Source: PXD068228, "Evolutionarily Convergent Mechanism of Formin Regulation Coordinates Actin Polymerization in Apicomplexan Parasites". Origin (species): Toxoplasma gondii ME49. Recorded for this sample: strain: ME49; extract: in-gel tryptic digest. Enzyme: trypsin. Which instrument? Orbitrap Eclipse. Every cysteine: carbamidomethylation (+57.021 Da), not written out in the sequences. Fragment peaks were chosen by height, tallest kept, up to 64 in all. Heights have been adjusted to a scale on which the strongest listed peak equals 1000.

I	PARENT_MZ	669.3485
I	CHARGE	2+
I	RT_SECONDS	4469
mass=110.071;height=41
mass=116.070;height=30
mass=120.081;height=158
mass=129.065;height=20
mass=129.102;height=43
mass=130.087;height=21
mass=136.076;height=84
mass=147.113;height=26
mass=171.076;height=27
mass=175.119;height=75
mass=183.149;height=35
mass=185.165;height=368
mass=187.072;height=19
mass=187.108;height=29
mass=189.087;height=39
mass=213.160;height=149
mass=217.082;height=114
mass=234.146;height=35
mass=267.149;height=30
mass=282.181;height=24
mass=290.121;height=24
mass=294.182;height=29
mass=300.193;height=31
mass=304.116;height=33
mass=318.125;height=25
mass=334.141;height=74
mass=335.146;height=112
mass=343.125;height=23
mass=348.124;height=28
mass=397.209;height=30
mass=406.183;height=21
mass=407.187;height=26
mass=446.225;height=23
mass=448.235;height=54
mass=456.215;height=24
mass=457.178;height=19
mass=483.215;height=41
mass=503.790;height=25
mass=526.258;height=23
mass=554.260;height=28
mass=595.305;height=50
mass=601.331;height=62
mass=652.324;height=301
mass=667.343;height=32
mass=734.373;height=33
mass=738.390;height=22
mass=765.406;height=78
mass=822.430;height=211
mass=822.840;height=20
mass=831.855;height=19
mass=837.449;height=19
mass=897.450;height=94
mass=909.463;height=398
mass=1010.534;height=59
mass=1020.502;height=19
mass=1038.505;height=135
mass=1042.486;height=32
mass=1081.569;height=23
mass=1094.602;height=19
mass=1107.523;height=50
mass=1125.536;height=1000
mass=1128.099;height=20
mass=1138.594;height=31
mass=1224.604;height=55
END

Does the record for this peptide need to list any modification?
No, none.

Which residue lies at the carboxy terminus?
The residue is arginine (R).

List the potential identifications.
LVSESGLGFLCR [99%]

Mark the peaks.
y10	1125.536
y8	909.463
a2	185.165
y5	652.324
y7	822.430
imm F	120.081
b2	213.160
y9	1038.505
internal SE	217.082
y6	765.406
y1	175.119
y11	1224.604
y3	448.235
y10-H2O	1107.523
y4	595.305
internal SE-CO	189.087
internal SES	304.116
b3	300.193
internal VS	187.108
y2-NH3	318.125
b3-H2O	282.181
y8-H2O++	446.225
y9-H2O	1020.502

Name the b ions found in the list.
b2 and b3.